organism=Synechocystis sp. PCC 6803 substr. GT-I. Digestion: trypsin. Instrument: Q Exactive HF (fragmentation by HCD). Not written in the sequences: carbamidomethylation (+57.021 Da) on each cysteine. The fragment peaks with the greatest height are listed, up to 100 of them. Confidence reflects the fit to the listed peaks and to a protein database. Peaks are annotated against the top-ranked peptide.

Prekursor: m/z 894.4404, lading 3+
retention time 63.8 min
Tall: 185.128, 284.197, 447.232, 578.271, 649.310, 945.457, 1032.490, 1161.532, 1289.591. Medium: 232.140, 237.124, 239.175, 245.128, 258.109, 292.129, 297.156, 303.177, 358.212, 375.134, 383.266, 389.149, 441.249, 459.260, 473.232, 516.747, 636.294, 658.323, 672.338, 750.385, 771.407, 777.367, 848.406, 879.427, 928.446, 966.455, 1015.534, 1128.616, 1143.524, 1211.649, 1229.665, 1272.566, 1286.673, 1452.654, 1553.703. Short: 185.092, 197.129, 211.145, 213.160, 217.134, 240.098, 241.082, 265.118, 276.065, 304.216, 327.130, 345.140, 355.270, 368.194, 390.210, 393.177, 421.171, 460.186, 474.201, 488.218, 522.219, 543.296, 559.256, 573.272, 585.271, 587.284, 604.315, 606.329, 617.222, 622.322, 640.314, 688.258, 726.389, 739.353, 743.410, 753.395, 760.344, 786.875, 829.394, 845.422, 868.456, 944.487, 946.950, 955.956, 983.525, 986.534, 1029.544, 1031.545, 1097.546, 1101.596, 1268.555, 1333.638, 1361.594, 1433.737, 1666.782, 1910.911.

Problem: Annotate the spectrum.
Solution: 232.14 is y2, 303.18 is y3, 390.21 is y4, 447.23 is y5, 578.27 is y6, 649.31 is y7, 777.37 is y8, 848.41 is y9, 945.46 is y10, 473.23 is y10(2+), 1032.49 is y11, 516.75 is y11(2+), 1161.53 is y12, 1289.59 is y13, 1452.65 is y14, 1553.70 is y15, 1666.78 is y16, 1910.91 is y18, 955.96 is y18(2+), 185.13 is b2, 284.20 is b3, 383.27 is b4, 543.30 is b5, 658.32 is b6, 771.41 is b7, 868.46 is b8, 1015.53 is b9, 1128.62 is b10, 1229.67 is b11, 760.34 is y8-NH3, 1143.52 is y12-H2O, 1272.57 is y13-NH3, 636.29 is y13-H2O(2+), 946.95 is y18-H2O(2+), 640.31 is b6-H2O, 753.40 is b7-H2O, 1211.65 is b11-H2O, 355.27 is a4, 743.41 is a7, 185.09 is int(SP), 211.15 is int(LP), 213.16 is int(LV), 217.13 is int(PF-CO), 237.12 is int(TY-CO), 240.10 is int(QE-H2O), 245.13 is int(PF), 258.11 is int(QE), 265.12 is int(TY), 276.07 is int(CD), 292.13 is int(YQ), 297.16 is int(PAQ), 327.13 is int(QES-H2O), 345.14 is int(QES), 358.21 is int(LPF), 368.19 is int(PAQA), 375.13 is int(VCD), 389.15 is int(CDL), 393.18 is int(TYQ), 421.17 is int(YQE), 459.26 is int(PFLT), 474.20 is int(VVCD), 488.22 is int(VCDL), 522.22 is int(TYQE), 622.32 is int(PFLTY), 750.39 is int(PFLTYQ)

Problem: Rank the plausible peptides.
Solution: ALVVCDLPFLTYQESPAQAMGSAGR (0.99)

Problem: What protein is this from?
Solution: 3-methyl-2-oxobutanoate hydroxymethyltransferase (panB, P52997), residues 78 to 102.

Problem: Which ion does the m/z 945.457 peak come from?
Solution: m/z 945.457: y10, the last 10 residues (PAQAMGSAGR), charge 1+.

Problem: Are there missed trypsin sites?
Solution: No site was missed.

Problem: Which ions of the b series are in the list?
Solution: b2, b3, b4, b5, b6, b7, b8, b9, b10 and b11.